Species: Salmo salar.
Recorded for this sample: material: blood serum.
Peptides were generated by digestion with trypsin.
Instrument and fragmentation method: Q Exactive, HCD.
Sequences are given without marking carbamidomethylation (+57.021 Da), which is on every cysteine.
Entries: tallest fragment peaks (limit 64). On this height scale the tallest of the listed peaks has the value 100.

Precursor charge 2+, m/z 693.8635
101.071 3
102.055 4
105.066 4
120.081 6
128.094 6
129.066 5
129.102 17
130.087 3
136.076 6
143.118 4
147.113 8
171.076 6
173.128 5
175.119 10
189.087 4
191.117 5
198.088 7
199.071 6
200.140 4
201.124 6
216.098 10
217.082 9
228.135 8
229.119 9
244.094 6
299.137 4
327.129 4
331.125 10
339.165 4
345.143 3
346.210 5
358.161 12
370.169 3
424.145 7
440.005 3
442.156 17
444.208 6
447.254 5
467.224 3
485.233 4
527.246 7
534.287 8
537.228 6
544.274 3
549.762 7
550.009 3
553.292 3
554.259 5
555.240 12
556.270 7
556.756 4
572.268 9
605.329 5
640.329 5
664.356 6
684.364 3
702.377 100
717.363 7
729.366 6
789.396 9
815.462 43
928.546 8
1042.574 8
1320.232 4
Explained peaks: 702.377 = y8; 815.462 = y9; 442.156 = b5-17; 129.102 = y1-18; 555.240 = b6-17; 216.098 = b3; 331.125 = internal SQ[+0.9840]N; 572.268 = b6; 217.082 = internal SQ[+0.9840]; 228.135 = internal NI; 534.287 = y6; 147.113 = y1; 928.546 = y10; 198.088 = b3-18; 201.124 = y2-17; 199.071 = internal SQ[+0.9840]-18; 244.094 = internal Q[+0.9840]N; 171.076 = internal ST-18; 444.208 = internal SQ[+0.9840]NI; 605.329 = y7; 554.259 = b6-18; 447.254 = y5; 129.066 = b2; 346.210 = y4; 200.140 = y2-18; 189.087 = internal ST; 327.129 = b4-18; 485.233 = internal PASTGA; 101.071 = a2; 130.087 = y1-17; 544.274 = a6; 345.143 = b4; 684.364 = y8-18
First choice: GASQ[+0.9840]NIIPASTGAAK
ID confidence: 0.98
Share of listed intensity explained: 66%; Bond coverage: 11 of 14; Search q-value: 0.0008; Measured neutral mass: 1385.712 Da; Order not fixed by the main ion series: G1-A2, G12-A14